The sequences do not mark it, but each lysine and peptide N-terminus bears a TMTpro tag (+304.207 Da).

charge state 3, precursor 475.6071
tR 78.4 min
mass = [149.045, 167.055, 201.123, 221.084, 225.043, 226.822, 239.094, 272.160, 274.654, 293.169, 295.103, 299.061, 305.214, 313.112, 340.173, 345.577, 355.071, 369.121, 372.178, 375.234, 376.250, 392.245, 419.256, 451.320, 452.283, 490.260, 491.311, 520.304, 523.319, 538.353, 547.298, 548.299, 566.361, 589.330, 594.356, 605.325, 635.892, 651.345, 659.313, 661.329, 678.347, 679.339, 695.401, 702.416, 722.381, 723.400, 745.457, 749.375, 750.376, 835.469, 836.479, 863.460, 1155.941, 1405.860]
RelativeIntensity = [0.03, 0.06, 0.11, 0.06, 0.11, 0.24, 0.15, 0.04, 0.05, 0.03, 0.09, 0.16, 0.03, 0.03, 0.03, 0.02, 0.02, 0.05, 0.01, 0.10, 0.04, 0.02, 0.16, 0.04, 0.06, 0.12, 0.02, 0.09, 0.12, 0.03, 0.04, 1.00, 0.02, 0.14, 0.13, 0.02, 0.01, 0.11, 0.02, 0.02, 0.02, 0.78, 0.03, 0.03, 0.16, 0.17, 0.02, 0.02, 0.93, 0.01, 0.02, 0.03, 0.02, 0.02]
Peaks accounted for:
b4	723.40
y5	589.33
b3	594.36
y4	490.26
b2	523.32
y3	375.23
b1	452.28
a4	695.40
cleaved tag	305.21
y6	702.42
b5	836.48
a3	566.36
Matches:
1. FAAEIVDISR (99%)
Modifications: only the fixed ones; Formula: C58[13C]7H106N14[15N]2O19; Monoisotopic mass: 1423.7996 Da; Mass error: -0.1 ppm; Matched intensity: 16%; Residues the ladder does not order: I8-R10

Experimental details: Enzyme used for proteolysis: trypsin. The experiment used Orbitrap Fusion Lumos as its mass spectrometer.